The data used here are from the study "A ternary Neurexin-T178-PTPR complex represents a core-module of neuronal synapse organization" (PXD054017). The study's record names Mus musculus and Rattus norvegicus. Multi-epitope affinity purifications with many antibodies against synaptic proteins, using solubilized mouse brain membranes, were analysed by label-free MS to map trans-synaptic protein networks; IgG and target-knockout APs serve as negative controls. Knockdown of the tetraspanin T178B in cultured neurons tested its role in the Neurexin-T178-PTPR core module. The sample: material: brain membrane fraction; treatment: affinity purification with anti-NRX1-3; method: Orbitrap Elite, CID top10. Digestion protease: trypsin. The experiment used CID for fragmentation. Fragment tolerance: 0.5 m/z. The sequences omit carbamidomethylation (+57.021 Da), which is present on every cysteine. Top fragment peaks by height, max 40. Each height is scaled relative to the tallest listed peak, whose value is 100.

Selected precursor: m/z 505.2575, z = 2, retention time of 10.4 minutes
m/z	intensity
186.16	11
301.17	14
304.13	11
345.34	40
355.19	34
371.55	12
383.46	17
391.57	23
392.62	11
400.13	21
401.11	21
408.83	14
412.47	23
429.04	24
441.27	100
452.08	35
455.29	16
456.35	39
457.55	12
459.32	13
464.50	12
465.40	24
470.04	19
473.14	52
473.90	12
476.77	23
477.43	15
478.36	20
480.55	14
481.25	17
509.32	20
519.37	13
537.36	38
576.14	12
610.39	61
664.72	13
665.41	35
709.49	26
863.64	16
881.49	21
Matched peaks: 186.16 b3+, 301.17 b4+, 345.34 y3+, 355.19 y6++, 400.13 b5+, 441.27 y8++, 456.35 y4-NH3+, 476.77 y9++, 509.32 a6+, 519.37 b6-H2O+, 537.36 b6+, 610.39 y5+, 665.41 b7+, 709.49 y6+, 881.49 y8+
Best hit: GAGDVHQPTK
Estimated confidence: 0.99
Runners-up: none found
Modified residues: none
Formula: C42H68N14O15
Theoretical neutral mass: 1008.4989 Da
Bonds covered: 7 of 9
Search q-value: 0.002
Measured neutral mass: 1008.500 Da
Termini: one end was not made by the enzyme
Order taken from the database: P8-K10